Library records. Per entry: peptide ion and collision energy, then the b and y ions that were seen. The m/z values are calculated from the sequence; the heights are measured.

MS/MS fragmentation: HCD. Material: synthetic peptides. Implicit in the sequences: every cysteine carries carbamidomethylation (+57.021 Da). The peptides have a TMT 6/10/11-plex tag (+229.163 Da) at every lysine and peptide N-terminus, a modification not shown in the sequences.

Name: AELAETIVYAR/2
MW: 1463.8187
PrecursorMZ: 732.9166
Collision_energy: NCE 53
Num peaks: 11
175.119 81 y1+
246.156 15 y2+
301.207 58 b1+
409.219 8 y3+
430.250 100 b2+
543.334 56 b3+
614.371 47 b4+
621.372 2 y5+
722.420 3 y6+
743.414 41 b5+
844.461 10 b6+

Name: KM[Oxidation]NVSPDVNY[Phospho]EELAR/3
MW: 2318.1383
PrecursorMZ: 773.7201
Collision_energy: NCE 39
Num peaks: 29
175.119 100 y1+
246.156 39 y2+
294.218 19 b1++
359.240 49 y3+
367.735 7 b2++
424.757 42 b3++
474.291 41 b4++
488.283 44 y4+
517.807 71 b5++
587.428 18 b1+
617.325 21 y5+
623.847 72 b7++
643.277 36 y10++
673.381 19 b8++
686.793 5 y11++
730.403 31 b9++
848.506 6 b3+
851.917 6 b10++
860.355 20 y6+
916.439 8 b11++
947.575 4 b4+
974.398 33 y7+
980.960 10 b12++
1034.607 7 b5+
1073.466 64 y8+
1188.493 22 y9+
1285.546 52 y10+
1372.578 19 y11+
1471.646 3 y12+

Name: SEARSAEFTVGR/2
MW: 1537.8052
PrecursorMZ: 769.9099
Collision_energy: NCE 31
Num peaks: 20
175.119 55 y1+
232.140 10 y2+
317.202 5 b1+
446.245 28 b2+
517.282 6 b3+
547.291 100 y10++
579.325 60 y5+
604.809 14 b9++
654.343 20 b10++
673.383 17 b4+
682.854 35 b11++
708.367 6 y6+
760.415 25 b5+
779.405 10 y7+
866.437 25 y8+
960.495 49 b7+
1093.575 20 y10+
1208.611 10 b9+
1307.679 7 b10+
1364.701 35 b11+